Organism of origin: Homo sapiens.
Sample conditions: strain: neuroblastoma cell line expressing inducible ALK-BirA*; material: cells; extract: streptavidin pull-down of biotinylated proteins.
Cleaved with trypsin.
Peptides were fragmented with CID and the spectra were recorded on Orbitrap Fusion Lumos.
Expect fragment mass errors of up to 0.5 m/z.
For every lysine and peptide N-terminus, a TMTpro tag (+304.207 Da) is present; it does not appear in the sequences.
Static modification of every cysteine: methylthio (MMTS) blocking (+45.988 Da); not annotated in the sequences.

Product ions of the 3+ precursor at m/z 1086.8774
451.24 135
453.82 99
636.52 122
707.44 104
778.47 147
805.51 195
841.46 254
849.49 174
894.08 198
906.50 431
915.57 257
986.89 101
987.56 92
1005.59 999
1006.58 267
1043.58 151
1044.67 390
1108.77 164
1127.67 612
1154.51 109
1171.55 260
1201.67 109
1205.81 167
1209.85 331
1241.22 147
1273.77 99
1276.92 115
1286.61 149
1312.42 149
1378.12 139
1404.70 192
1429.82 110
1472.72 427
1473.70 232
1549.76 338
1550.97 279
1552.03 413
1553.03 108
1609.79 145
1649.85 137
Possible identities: {"SIMAAAGVPVVEGYHGEDQSDQCLK": "99%"}
Calculated mass: 3257.6016 Da
Precursor error: +2.7 ppm
Explained intensity: 86%
Backbone bonds with an ion: 17 of 24
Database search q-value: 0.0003
Species: Homo sapiens
Neutral mass: 3257.610 Da
Annotated peaks: 1005.59 [b(8)]; 1127.67 [y(17)++]; 906.50 [b(7)]; 1472.72 [y(10)]; 1044.67 [b(18)++]; 1209.85 [b(21)++]; 1006.58 [b(8) iso1]; 1171.55 [y(7)]; 915.57 [y(13)++]; 841.46 [y(4)]; 1473.70 [y(10) iso1]; 894.08 [b(15)++]; 805.51 [y(11)++]; 1404.70 [b(24)++]; 849.49 [b(6)]; 1205.81 [y(19)++]; 1108.77 [b(19)++]; 1043.58 [y(6)]; 1312.42 [y(22)++]; 1286.61 [y(8)]; 778.47 [b(5)]; 1241.22 [y(20)++]; 1609.79 [y(11)]; 1378.12 [y(23)++]; 1649.85 [b(14)]; 451.24 [y(1)]; 636.52 [b(3)]; 1276.92 [y(21)++]; 1429.82 [b(12)]; 1154.51 [y(7)-NH3]; 1201.67 [b(10)]; 707.44 [b(4)]; 986.89 [b(17)++]; 453.82 [b(7)++]; 1273.77 [b(22)++]